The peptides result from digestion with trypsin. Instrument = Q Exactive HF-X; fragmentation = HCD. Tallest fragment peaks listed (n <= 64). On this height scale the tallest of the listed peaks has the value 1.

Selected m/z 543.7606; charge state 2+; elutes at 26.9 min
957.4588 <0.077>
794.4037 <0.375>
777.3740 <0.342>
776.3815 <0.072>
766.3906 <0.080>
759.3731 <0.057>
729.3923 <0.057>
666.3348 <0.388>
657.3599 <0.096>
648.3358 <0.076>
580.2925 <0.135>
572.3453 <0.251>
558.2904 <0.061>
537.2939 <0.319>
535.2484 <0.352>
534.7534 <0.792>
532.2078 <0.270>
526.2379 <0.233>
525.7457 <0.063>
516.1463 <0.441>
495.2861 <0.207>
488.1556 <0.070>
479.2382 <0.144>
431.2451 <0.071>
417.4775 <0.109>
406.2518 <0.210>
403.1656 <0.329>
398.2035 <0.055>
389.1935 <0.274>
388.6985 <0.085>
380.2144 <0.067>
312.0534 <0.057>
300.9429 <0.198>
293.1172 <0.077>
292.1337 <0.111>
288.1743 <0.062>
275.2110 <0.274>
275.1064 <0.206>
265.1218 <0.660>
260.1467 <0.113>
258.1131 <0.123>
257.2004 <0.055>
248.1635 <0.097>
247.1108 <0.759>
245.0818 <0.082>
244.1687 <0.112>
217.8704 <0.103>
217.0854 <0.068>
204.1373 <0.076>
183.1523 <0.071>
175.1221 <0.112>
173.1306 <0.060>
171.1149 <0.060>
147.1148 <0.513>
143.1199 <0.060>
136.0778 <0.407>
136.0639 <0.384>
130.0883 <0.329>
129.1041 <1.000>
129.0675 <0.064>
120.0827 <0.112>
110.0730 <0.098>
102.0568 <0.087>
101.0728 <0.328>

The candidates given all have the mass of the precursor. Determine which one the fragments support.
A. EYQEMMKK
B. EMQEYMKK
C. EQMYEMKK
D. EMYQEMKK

Option A. Matched ions (b and y): 9 for A, 5 for B, 6 for C and 5 for D.

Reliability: very high
Fragment matches: imm Q = 101.0728 | a1 = 102.0568 | y1-H2O = 129.1041 | y1-NH3 = 130.0883 | imm Y = 136.0778 | y1 = 147.1148 | y2-H2O = 257.2004 | QE internal = 258.1131 | MK internal = 260.1467 | a2 = 265.1218 | b2-H2O = 275.1064 | y2 = 275.2110 | YQ internal = 292.1337 | b2 = 293.1172 | y6-H2O++ = 388.6985 | y6-NH3++ = 389.1935 | b3-H2O = 403.1656 | y3 = 406.2518 | y7++ = 479.2382 | b4-H2O = 532.2078 | p-H2O++ = 534.7534 | p-NH3++ = 535.2484 | y4 = 537.2939 | y5-H2O = 648.3358 | y5 = 666.3348 | y6-H2O = 776.3815 | y6-NH3 = 777.3740 | y6 = 794.4037 | y7 = 957.4588